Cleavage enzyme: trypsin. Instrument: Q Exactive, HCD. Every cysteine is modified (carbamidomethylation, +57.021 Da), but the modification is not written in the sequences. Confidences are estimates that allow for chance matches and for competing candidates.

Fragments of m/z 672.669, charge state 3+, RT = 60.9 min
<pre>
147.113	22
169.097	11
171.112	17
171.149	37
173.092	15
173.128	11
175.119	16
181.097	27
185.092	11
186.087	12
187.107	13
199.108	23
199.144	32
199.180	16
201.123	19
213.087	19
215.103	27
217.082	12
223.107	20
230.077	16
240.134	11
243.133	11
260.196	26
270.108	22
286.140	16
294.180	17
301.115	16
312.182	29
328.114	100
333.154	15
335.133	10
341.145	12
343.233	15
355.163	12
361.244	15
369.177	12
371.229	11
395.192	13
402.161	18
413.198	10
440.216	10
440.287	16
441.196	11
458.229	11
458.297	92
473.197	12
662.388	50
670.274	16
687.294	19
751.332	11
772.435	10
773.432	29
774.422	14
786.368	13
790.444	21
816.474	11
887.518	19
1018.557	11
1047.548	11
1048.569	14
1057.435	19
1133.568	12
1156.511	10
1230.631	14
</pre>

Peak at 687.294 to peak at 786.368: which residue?
The interval measures 99.074 and matches valine (V), residue mass 99.068.

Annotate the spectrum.
ion	m/z
int(PDD)	328.114
y4	458.297
y6	662.388
b2	215.103
y2	260.196
y1	147.113
y7	790.444
b7	687.294
int(TAND)	402.161
y5-H2O++	294.180
b3	286.140
int(AND)	301.115
y4-H2O	440.287
b7-NH3	670.274
int(QGF)	333.154
y3-H2O	343.233
y3	361.244
y11	1230.631
a2	187.107
b8	786.368
b4-H2O	369.177
b5	458.229
int(PDDI)	441.196
y9	1018.557
y7-H2O	772.435
b5-H2O	440.216

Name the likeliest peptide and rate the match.
VDATANDVPDDIQGFPTIK
Match probability: 99%
Other contenders: none